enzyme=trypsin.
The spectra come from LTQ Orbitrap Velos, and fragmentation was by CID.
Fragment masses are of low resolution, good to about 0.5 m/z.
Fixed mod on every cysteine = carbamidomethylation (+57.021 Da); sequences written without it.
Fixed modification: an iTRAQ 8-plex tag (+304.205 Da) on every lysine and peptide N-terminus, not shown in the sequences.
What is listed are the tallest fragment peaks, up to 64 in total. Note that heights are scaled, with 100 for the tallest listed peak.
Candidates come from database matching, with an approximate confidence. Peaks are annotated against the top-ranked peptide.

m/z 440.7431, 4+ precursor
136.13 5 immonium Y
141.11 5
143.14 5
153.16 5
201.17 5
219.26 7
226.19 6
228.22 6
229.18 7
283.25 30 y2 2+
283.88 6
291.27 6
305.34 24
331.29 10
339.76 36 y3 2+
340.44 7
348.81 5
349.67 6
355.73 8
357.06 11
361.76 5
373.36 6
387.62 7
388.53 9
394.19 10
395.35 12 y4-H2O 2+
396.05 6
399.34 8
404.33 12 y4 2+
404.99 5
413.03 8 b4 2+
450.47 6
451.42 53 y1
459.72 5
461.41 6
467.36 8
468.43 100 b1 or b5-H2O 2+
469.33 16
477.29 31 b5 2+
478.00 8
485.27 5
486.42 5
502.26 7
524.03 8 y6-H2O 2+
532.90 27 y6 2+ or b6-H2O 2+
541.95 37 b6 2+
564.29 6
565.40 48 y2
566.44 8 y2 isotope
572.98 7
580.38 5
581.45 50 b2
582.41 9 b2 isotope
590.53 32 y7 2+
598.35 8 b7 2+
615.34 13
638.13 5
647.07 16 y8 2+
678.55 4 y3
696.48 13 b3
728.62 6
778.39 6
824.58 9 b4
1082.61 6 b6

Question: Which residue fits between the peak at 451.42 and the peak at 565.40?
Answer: Measured gap 113.98 versus residue mass 114.04: a match to asparagine (N).

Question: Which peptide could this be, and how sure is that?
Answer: YIDQEELNK
Reliability: 90%

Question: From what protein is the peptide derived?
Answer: Heat shock protein HSP 90-alpha (Hsp90aa1, P82995, Rattus norvegicus), residues 285 to 293; number of other genes with the same peptide: 6.

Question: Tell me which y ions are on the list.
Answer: y1, y2, y3, y4, y7 and y8.

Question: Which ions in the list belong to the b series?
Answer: b2, b3, b4, b5, b6 and b7.

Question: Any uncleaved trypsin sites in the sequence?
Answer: None.